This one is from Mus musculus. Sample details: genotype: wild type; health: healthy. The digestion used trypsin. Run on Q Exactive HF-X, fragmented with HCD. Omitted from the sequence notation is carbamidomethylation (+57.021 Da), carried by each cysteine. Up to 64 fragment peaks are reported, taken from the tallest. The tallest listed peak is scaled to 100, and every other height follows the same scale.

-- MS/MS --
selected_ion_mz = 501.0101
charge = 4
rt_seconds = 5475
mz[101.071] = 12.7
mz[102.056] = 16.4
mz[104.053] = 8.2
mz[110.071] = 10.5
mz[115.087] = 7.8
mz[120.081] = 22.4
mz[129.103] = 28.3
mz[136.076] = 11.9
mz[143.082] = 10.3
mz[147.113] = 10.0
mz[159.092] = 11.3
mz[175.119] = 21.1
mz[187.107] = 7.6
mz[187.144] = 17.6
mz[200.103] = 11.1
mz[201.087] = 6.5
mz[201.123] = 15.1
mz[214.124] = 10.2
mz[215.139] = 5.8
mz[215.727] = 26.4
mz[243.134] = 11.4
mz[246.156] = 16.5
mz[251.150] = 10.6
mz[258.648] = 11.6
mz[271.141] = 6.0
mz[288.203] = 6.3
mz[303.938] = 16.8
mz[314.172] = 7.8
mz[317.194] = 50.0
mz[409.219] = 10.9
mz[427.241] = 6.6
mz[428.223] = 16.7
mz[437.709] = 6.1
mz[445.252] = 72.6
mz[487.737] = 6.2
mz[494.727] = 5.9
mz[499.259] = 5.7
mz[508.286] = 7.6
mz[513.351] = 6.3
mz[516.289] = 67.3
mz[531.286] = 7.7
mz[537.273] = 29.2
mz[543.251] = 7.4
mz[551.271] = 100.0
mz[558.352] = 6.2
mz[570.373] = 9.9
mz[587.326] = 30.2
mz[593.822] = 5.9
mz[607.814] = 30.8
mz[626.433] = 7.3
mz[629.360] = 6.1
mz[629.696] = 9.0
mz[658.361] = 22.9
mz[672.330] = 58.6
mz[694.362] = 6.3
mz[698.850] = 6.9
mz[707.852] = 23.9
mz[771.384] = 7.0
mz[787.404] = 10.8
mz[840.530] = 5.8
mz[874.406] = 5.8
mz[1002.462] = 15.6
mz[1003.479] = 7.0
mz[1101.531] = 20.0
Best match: LHEDHLEQVLEAAAQAAR 99%
Molecular formula: C85H137N27O29
Calculated mass: 2000.0076 Da
Backbone bonds with an ion: 12 of 17
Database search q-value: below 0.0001
Source protein: Exosome complex component RRP41 (Exosc4, Q921I9)
Residues: 205-222
Neutral mass: 2000.011 Da
Interpreted peaks:
ion	m/z
Imm-Q	101.071
Imm-E	102.056
Imm-H	110.071
int AA-CO	115.087
int AA	143.082
y1	175.119
int AQ	200.103
int EA	201.087
int LE-CO	215.139
int LE	243.134
y2	246.156
b2	251.150
y5²⁺	258.648
int AAQ	271.141
int LEA	314.172
y3	317.194
y4-H2O	427.241
y4-NH3	428.223
b7²⁺	437.709
y4	445.252
y5-NH3	499.259
y5	516.289
b9²⁺	551.271
y6	587.326
b10²⁺	607.814
y7	658.361
b11²⁺	672.330
b12-H2O²⁺	698.850
b12²⁺	707.852
y8	787.404
b7	874.406
b8	1002.462
b9	1101.531